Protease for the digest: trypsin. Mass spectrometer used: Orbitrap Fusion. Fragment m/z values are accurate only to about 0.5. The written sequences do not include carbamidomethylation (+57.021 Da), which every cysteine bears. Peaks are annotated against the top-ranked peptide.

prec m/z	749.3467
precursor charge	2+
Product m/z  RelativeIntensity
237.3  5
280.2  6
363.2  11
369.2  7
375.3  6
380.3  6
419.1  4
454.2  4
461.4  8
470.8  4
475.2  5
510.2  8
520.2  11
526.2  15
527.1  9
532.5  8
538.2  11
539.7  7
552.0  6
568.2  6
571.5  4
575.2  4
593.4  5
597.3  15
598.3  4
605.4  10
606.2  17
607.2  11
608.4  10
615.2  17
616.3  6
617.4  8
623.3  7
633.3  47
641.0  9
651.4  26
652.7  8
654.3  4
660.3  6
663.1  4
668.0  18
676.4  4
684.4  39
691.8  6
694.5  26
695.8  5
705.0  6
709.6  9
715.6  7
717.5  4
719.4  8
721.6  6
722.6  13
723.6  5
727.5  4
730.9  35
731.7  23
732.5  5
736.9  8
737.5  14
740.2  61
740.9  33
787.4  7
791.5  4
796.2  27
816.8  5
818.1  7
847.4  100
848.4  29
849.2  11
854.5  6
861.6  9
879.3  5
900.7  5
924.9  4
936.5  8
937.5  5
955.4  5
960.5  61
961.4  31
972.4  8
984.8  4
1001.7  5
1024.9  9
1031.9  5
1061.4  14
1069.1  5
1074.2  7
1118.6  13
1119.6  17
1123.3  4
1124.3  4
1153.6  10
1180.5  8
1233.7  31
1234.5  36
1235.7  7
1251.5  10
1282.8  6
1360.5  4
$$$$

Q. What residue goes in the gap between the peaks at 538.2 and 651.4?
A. The gap is 113.2, which matches leucine or isoleucine (L/I), residue mass 113.1.

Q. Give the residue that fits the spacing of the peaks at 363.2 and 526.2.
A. With a residue mass of 163.1, tyrosine (Y) matches the gap of 163.0.

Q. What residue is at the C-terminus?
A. Arginine (R).

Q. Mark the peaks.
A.
y3	363.2
y4	526.2
y5	597.3
y6	684.4
y7	847.4
y8	960.5
y9	1061.4
y10	1118.6
y11	1233.7
y11²⁺	617.4
y12²⁺	668.0
b5	538.2
b6	651.4
b9	972.4
y11-H2O²⁺	608.4
b4-H2O	419.1
b5-H2O	520.2
b6-H2O	633.3
a5	510.2
a6	623.3
p-H2O²⁺	740.2
y5+i	598.3
y7+i	848.4
y8+i	961.4

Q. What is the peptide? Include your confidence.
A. YTDGTIYSAYTSR (prob. 99%)